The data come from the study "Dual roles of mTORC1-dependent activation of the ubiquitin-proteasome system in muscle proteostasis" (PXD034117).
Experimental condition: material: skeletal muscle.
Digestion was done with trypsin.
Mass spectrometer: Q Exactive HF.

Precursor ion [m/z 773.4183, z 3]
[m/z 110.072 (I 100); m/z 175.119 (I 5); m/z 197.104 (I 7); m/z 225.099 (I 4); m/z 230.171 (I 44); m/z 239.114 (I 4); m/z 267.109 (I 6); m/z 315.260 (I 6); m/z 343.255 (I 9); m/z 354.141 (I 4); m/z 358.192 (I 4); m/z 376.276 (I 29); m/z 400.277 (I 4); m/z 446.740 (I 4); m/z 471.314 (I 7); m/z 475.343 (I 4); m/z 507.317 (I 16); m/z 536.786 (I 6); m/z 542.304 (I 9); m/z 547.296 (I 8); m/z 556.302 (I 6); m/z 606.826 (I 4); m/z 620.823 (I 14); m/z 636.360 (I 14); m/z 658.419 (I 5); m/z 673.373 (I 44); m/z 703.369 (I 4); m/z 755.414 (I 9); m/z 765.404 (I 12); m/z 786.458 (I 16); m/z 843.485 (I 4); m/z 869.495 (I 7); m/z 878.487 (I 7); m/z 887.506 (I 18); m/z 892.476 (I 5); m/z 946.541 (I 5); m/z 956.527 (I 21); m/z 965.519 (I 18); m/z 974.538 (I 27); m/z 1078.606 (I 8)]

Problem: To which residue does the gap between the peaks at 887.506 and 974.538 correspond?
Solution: Subtraction gives 87.032, which matches the residue mass of serine (S) (87.032).

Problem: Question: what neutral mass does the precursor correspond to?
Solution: In daltons, 2317.233, from (m/z − 1.00728) × 3.

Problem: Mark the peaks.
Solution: 376.276 is y1 +K(tmt) | 507.317 is y2 +M | 636.360 is y3 +E | 765.404 is y4 +E | 878.487 is y5 +L | 965.519 is y6 +S | 1078.606 is y7 +I | 343.255 is b1 +(tmt)-I | 471.314 is b2 +Q | 673.373 is b4 +SD | 786.458 is b5 +L | 887.506 is b6 +T | 974.538 is b7 +S | 556.302 is b8^2 +H | 620.823 is b9^2 +E | 869.495 is b6-H2O | 956.527 is b7-H2O | 547.296 is b8-H2O^2 | 315.260 is a1 | 946.541 is a7 | 197.104 is int SH-CO | 225.099 is int SH | 239.114 is int HE-CO | 267.109 is int HE | 354.141 is int SHE | 110.072 is imm. H | 230.171 is tag ion

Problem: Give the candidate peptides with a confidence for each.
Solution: (tmt)-IQSDLTSHEISLEEMK(tmt)
Confidence: confident

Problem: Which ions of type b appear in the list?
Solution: b1, b2, b4, b5, b6, b7, b8 and b9.

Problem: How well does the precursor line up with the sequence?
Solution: The deviation from the calculated m/z of 773.4153 is +3.9 ppm.